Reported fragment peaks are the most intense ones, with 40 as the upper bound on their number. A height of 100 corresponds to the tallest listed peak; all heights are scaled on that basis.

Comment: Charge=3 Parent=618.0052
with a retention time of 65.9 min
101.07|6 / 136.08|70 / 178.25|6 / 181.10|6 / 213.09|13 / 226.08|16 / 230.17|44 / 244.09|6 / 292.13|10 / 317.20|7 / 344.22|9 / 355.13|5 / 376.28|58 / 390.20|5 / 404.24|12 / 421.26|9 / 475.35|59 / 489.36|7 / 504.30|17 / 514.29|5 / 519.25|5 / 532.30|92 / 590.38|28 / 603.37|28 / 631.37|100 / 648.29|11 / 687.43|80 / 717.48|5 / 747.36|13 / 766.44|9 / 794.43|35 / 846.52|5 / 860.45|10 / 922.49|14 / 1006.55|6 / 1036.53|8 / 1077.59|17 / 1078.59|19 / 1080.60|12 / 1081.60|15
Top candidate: (tmt)-SSQVYQNEPDVK(tmt), near certain, 99%
Chemical formula: C75[13C]8H132N18[15N]2O27
Monoisotopic mass: 1850.9780 Da
Precursor mass error: +8.5 ppm
Explained intensity: 82%
Backbone bonds with an ion: 11 of 11
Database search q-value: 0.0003
Precursor neutral mass: 1850.994 Da
Termini: one end was not made by the enzyme
Order taken from the database: none
Explained peaks:
376.28 → y1
475.35 → y2
590.38 → y3
687.43 → y4
344.22 → y4(2+)
317.20 → b1
404.24 → b2
532.30 → b3
631.37 → b4
794.43 → b5
922.49 → b6
1036.53 → b7
514.29 → b3-18
504.30 → a3
603.37 → a4
766.44 → a5
213.09 → internal-PD
226.08 → internal-NE-18
244.09 → internal-NE
292.13 → internal-YQ
101.07 → imm. Q
136.08 → imm. Y
230.17 → intact tag

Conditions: The sample comes from Desulfitobacterium hafniense DCB-2. Protein cleavage by trypsin. Acquired on Orbitrap Fusion Lumos with HCD.